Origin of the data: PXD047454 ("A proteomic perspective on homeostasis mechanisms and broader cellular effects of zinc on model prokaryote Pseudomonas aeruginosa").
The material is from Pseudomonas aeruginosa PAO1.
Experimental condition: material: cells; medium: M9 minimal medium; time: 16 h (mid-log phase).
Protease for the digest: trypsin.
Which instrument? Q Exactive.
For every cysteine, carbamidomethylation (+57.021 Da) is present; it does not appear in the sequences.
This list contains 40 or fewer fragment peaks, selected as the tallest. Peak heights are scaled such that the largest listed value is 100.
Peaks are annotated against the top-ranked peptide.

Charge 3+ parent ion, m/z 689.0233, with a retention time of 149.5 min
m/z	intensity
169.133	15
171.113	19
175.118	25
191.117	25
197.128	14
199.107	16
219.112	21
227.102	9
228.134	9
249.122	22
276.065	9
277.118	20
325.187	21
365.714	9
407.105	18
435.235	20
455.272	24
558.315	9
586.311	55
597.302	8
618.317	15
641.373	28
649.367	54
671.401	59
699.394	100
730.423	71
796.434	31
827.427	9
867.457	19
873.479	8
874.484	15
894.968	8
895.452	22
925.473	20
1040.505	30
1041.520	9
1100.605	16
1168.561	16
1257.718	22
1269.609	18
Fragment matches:
| m/z | ion |
|---|---|
| 175.12 | y1 |
| 649.37 | y5 |
| 325.19 | y5²⁺ |
| 796.43 | y6 |
| 925.47 | y7 |
| 1040.51 | y8 |
| 1168.56 | y9 |
| 455.27 | b5 |
| 586.31 | b6 |
| 699.39 | b7 |
| 1269.61 | b12 |
| 558.32 | a6 |
| 671.40 | a7 |
| 171.11 | VA internal |
| 199.11 | PT internal |
| 228.13 | GVA internal |
| 249.12 | EF-CO internal |
| 277.12 | EF internal |
Plausible peptides:
- RGVAAMLPTQDEFPYTIR (0.99)
PTMs: none | Molecular formula: C92H145N25O27S | Error: +0.9 ppm | Share of listed intensity explained: 58% | Order not fixed by the main ion series: R1-A5, P8-T9, P14-I17